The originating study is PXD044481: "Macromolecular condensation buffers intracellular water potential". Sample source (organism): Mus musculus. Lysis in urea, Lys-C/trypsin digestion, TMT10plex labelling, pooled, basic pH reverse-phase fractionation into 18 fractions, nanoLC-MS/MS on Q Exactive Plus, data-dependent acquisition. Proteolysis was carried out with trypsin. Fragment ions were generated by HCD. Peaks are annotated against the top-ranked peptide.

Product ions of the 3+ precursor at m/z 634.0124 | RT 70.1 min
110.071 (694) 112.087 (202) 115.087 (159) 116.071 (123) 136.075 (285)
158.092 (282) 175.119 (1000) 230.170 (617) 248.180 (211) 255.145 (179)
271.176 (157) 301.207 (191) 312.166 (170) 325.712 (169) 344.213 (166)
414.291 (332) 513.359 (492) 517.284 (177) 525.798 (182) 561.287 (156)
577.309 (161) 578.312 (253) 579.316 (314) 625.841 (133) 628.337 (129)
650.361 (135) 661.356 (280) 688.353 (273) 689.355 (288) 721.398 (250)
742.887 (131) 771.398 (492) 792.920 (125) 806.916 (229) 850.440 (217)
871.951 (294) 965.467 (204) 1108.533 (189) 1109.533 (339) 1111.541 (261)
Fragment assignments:
imm H 110.071
imm R-NH3 112.087
imm Y 136.075
y1-NH3+ 158.092
y1+ 175.119
tag ion 230.170
y2-NH3+ 271.176
b1+ 301.207
b4++ 325.712
b2+ 414.291
b3+ 513.359
b7-NH3++ 517.284
b7++ 525.798
y10++ 561.287
b9++ 625.841
parent-NH3+++ 628.337
y6+ 650.361
b10++ 661.356
y7+ 721.398
b11++ 742.887
b12++ 771.398
b13++ 806.916
y8+ 850.440
y9+ 965.467
Top hit: [TMT6plex]-ALVHERDEAAYGALR, very high
Chemical formula: C80[13C]4H135N24[15N]O25; Share of listed intensity explained: 67%; Cleavages seen: 14 of 14; Neutral mass: 1899.015 Da